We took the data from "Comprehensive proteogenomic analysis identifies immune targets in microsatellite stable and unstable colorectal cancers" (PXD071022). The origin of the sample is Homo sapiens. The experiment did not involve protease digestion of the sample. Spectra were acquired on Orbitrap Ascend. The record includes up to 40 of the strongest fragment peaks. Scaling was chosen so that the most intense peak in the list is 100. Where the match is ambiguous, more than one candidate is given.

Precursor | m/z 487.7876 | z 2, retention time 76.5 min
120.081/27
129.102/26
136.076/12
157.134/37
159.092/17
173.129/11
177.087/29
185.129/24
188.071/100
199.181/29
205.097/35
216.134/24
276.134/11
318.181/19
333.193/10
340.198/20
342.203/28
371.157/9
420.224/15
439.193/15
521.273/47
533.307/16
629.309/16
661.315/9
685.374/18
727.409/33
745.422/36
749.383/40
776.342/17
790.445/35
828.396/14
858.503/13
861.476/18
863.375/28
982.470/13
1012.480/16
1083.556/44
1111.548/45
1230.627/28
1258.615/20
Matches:
1) LAASVISKW | very high
Mods: none
Theoretical neutral mass: 973.5597 Da
Measured neutral mass: 973.561 Da
Residues whose order the peaks leave open: A3-V5
Peak assignments: {"a(2)": 157.13, "W immonium": 159.09, "b(2)": 185.13, "y(1)": 205.10, "y(2)": 333.19, "y(3)": 420.22, "y(4)": 533.31, "y(7)": 790.45, "y(8)": 861.48}